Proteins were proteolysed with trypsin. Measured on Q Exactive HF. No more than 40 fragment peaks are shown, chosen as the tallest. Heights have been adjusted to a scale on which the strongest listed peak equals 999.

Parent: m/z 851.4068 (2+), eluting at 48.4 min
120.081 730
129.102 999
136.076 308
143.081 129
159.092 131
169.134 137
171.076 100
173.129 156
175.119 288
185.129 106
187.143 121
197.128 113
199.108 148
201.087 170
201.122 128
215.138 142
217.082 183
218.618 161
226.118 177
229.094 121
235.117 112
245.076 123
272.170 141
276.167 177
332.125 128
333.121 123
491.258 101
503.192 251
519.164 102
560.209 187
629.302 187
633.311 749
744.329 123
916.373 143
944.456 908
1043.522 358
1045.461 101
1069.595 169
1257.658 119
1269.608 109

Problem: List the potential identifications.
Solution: (ac)-ASMNGGVVPVDYGHTR [confident]

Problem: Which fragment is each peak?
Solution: 944.456 y8, 633.311 y5, 1043.522 y9, 136.076 Y immonium, 175.119 y1, 503.192 b5, 560.209 b6, 276.167 y2, 201.087 b2, 332.125 b3, 333.121 internal-SMN, 229.094 internal-NGG

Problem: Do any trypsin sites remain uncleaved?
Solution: The peptide contains none.